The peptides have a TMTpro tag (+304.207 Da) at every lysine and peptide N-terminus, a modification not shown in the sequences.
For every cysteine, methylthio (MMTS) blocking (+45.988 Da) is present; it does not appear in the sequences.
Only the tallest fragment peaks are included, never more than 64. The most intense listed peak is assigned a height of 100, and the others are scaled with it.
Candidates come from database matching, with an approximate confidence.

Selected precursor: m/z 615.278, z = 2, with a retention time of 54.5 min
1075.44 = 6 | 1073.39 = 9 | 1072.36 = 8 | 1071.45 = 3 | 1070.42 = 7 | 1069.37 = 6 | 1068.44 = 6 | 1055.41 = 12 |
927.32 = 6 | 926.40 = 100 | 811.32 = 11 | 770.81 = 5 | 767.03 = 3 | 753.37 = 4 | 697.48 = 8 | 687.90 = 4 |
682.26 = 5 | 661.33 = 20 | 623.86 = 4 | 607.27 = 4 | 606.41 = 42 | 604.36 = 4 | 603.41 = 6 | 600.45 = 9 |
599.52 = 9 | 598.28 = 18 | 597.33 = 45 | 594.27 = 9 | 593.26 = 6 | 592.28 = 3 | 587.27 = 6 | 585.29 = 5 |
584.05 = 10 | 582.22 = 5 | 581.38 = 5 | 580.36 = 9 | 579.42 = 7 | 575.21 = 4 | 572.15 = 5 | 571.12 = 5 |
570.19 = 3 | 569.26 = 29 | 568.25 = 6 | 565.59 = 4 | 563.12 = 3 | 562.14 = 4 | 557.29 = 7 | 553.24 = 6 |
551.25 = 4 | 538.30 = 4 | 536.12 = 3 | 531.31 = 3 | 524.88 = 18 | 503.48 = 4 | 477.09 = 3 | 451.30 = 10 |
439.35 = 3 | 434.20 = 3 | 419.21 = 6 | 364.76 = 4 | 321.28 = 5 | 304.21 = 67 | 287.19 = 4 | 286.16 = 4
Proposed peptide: CDLEDER
How sure: fairly confident, 95%
Theoretical neutral mass: 1228.5389 Da; Matched intensity: 49%; Backbone bonds with an ion: 5 of 6; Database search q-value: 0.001; Stretches of unproven order: C1-D2
Fragment ions:
y2-H2O+: 286.16
y2-NH3+: 287.19
y2+: 304.21
y3+: 419.21
y4-NH3+: 531.31
b2-H2O+: 551.25
b2+: 569.26
b2+ 13C: 570.19
p-H2O++: 606.41
y5+: 661.33
b3+: 682.26
b4+: 811.32
b5+: 926.40
b5+ 13C: 927.32
b6+: 1055.41

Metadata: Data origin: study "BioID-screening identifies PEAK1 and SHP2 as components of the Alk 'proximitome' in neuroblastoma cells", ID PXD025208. The sample under study is from Homo sapiens. The sample: strain: neuroblastoma cell line expressing inducible ALK-BirA*; material: cells; extract: streptavidin pull-down of biotinylated proteins. The digestion used trypsin. The measurements used Orbitrap Fusion Lumos as the mass spectrometer and CID for fragmentation. Fragment tolerance: 0.5 m/z.